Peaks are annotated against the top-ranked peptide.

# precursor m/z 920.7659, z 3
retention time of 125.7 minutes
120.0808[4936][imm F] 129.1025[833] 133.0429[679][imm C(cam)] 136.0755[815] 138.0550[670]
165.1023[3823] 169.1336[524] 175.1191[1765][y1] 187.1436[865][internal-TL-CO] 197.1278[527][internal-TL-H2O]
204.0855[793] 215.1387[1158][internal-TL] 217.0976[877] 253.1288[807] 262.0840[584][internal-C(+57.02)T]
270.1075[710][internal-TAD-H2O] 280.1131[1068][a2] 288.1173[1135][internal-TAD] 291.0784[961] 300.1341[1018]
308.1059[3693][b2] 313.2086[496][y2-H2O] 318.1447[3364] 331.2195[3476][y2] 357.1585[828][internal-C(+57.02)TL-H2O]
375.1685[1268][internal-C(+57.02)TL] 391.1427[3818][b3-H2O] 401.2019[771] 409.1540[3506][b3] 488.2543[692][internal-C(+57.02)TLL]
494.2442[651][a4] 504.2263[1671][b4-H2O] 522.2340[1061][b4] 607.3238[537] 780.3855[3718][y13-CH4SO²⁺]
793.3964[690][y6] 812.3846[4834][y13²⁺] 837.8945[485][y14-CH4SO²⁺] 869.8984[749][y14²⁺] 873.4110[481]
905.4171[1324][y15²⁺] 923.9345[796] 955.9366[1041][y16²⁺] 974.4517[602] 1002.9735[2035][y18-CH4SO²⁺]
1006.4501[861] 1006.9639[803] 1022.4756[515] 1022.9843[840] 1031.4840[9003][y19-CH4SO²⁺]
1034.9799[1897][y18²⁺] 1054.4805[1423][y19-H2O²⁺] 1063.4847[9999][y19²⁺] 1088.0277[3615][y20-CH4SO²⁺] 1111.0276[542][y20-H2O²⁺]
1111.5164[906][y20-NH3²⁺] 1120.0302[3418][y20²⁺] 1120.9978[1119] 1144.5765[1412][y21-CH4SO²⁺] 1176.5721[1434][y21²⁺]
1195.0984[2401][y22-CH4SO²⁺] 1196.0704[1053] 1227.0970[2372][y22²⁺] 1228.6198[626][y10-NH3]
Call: FC(+57.02)TLLGGTTADAM(+15.99)C(+57.02)PILEFEADRR, very strong, 99%
Modifications: carbamidomethylation on C2, oxidation on M13 and carbamidomethylation on C14
Molecular formula: C117H186N32O39S3
Theoretical neutral mass: 2759.2717 Da
Precursor error: +1.5 ppm
Intensity explained: 79%
Cleavages seen: 12 of 23
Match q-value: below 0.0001
From protein: V-type proton ATPase subunit d 1 (Atp6v0d1, P51863)
Residues: 196-219
Species: Mus musculus
Precursor neutral mass: 2759.276 Da
Order not shown by the fragments: F1-C2, G7-T8, A12-E18, F19-D22

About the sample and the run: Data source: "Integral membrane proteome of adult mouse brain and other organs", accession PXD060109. Sample from Mus musculus. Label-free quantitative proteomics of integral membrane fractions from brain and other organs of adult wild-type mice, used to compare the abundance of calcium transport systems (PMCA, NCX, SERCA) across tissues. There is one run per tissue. Sample details: genotype: wild type; material: forebrain; extract: integral membrane fraction (carbonate-extracted); time: adult. Digestion was done with trypsin.